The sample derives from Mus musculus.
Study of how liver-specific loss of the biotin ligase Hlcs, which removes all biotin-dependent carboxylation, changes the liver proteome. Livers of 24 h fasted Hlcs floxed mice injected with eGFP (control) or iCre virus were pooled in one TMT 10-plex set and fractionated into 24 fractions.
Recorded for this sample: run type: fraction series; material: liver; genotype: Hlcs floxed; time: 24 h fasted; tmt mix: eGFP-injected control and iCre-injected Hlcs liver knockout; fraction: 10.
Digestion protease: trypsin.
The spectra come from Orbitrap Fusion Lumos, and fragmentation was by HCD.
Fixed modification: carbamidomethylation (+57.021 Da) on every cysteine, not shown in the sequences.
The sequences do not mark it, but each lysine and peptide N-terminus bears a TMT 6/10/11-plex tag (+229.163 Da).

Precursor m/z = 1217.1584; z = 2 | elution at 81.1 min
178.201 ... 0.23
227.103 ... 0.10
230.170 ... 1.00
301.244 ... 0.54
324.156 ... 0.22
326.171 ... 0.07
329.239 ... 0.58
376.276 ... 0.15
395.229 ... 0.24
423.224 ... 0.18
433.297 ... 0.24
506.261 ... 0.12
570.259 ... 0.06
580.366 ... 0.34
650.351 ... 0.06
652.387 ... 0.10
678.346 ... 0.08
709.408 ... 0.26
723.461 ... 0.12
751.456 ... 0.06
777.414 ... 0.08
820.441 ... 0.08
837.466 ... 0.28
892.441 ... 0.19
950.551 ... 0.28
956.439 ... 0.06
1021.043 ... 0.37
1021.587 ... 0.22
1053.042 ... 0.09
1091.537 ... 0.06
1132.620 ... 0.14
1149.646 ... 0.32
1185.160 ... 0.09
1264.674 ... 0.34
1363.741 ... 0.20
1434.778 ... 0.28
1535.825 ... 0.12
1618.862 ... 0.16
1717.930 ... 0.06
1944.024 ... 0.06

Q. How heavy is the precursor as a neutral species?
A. 2432.302 Da, the result of (m/z minus 1.00728) times 2.

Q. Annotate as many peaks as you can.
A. 227.10 (internal PE); 230.17 (cleaved tag); 301.24 (a1); 324.16 (internal PPE); 326.17 (internal PEV); 329.24 (b1); 376.28 (y1); 423.22 (internal PPEV); 433.30 (y2); 570.26 (internal PPEVM[Oxidation]); 580.37 (y3); 652.39 (b4); 709.41 (y4); 723.46 (a5); 751.46 (b5); 820.44 (y5-NH3); 837.47 (y5); 950.55 (y6); 1021.04 (y17-CH4SO++); 1021.59 (y7); 1053.04 (y17++); 1132.62 (y8-NH3); 1149.65 (y8); 1185.16 (parent-CH4SO++); 1264.67 (y9); 1363.74 (y10); 1434.78 (y11); 1535.83 (y12); 1618.86 (y13-CH4SO); 1717.93 (y14-CH4SO); 1944.02 (y16-CH4SO)

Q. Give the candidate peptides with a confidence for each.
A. {"VPPEVM[Oxidation]TAVDQALQEFGK": "confident, 99%"}

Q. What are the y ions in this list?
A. y1, y2, y3, y4, y5, y6, y7, y8, y9, y10, y11, y12 and y17.

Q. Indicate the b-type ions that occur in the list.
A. b1, b4 and b5.

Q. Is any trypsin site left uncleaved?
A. Zero.